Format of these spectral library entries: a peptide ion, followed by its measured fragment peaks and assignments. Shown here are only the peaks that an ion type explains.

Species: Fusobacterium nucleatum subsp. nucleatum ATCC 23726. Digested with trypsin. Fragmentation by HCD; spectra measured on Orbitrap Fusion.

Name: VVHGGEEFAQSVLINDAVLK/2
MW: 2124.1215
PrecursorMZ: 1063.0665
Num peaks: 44
195.088 26 HG internal
199.181 37 LI-CO internal
202.083 17 ND-CO internal
227.176 31 LI internal
228.135 31 IN internal
230.078 18 ND internal
242.186 15 y2-H2O
244.093 14 GGE internal
260.197 71 y2
297.156 14 QSV-H2O internal
301.115 28 NDA internal
315.167 31 QSV internal
318.193 17 b3-H2O
336.204 100 b3
341.219 20 LIN internal
343.162 19 IND internal
359.266 17 y3
381.153 24 HGGE internal
400.183 20 NDAV internal
414.199 17 INDA internal
430.303 37 y4
456.246 18 LIND internal
545.331 19 y5
562.263 27 b11-H2O²⁺
571.269 16 b11²⁺
579.289 33 b6
611.798 18 b12-H2O²⁺
659.373 43 y6
708.332 41 b7
772.457 27 y7
855.401 35 b8
885.543 27 y8
926.441 34 b9
964.000 30 y18²⁺
984.612 15 y9
1054.499 30 b10
1071.642 21 y10
1123.518 38 b11-H2O
1141.530 28 b11
1222.587 36 b12-H2O
1240.603 24 b12
1270.734 15 y12
1353.681 40 b13
1789.934 18 y17
Posterior probability: 99%